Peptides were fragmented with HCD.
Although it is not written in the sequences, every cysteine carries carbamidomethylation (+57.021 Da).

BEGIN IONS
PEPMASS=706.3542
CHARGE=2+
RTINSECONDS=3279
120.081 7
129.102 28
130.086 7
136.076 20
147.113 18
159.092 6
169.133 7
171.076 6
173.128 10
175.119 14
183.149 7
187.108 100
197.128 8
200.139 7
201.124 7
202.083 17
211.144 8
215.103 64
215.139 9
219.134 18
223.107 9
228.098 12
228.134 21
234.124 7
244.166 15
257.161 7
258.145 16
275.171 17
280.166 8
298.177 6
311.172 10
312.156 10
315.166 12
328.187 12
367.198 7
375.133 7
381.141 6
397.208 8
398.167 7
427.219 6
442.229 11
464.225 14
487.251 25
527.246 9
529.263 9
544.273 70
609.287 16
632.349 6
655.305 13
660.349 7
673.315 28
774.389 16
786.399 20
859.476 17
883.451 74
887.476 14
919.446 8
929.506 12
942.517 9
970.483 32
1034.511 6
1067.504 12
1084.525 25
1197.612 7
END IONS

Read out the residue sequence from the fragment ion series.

At charge 2+, a precursor m/z of 706.3542 gives a neutral mass of 1410.694 Da.

y ladder, starting at 19.018 for water plus a proton, read from the C-terminus:
y1 147.113: +128.095 = K
y2 275.171: +128.058 = Q
y4 487.251: +212.080 = perhaps D + P (order unknown)
y5 544.273: +57.022 = G
y6 673.315: +129.042 = E
y7 786.399: +113.084 = L/I
y8 883.451: +97.052 = P
y9 970.483: +87.032 = S
y10 1084.525: +114.042 = N
y11 1197.612: +113.087 = L/I
How far from the last y ion to MH+? 214.09 = perhaps D + V (order unknown)

The b series goes from the N-terminus, and its starting value is a proton (1.007):
b2 215.103: +214.096 = perhaps D + V (order unknown)
b3 328.187: +113.084 = L/I
b4 442.229: +114.042 = N
b5 529.263: +87.034 = S

The steps fix [gap 214.096]LNSPLEG[gap 212.080]QK, where a mass stands for residues that they leave open. Mass does not tell L from I, so L stands for either.

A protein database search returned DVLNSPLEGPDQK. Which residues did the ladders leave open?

- DV: calculated 214.095, observed 214.096
- PD: calculated 212.080, observed 212.080
Total: 1410.699 Da calculated, 1410.694 Da from the precursor.

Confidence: 0.99
Labelled peaks:
- y1-H2O, 129.102
- y1-NH3, 130.086
- y1, 147.113
- int(PL-CO), 183.149
- a2, 187.108
- int(LN-CO), 200.139
- int(NS), 202.083
- int(PL), 211.144
- b2, 215.103
- int(LN), 228.134
- y2-H2O, 257.161
- y2-NH3, 258.145
- y2, 275.171
- int(SPL-H2O), 280.166
- int(SPL), 298.177
- int(LNS), 315.166
- b3, 328.187
- int(PLEG), 397.208
- int(GPDQ), 398.167
- int(SPLE), 427.219
- b4, 442.229
- y4, 487.251
- y5-NH3, 527.246
- b5, 529.263
- y5, 544.273
- b6-NH3, 609.287
- y6-H2O, 655.305
- y6, 673.315
- y7, 786.399
- y8, 883.451
- y9, 970.483
- y10-NH3, 1067.504
- y10, 1084.525
- y11, 1197.612